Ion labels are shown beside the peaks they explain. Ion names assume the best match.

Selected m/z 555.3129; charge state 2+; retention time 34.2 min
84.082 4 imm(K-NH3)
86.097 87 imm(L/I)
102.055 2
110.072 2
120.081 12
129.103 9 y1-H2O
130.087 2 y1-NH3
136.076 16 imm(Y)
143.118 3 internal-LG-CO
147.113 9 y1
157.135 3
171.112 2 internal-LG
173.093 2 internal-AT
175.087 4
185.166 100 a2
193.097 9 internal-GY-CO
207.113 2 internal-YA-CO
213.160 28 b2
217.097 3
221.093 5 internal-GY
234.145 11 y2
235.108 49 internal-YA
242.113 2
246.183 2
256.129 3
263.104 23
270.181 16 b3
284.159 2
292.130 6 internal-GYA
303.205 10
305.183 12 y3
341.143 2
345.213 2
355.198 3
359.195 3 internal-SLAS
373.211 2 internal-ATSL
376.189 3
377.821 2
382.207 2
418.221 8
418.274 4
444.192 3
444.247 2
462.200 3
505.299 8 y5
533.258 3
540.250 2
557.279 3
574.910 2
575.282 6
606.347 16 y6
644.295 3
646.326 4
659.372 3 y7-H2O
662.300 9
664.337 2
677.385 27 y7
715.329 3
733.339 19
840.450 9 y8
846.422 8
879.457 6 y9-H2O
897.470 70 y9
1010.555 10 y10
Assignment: VLGYATSLASK 99%
Modifications: none
Formula: C50H84N12O16
Error: -1.4 ppm
Explained intensity: 76%
From protein: Chromosome 2, complete genome (FG04010.1, I1S660)
Residues: 88-98
Taxon: Gibberella zeae
Measured neutral mass: 1108.611 Da
Order not fixed by the main ion series: S7-L8

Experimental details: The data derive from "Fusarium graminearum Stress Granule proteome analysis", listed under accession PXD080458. Sampled organism(s): Fusarium graminearum. Sample conditions: extract: stress granule-enriched fraction. Enzyme: trypsin. The mass spectrometer was Q Exactive.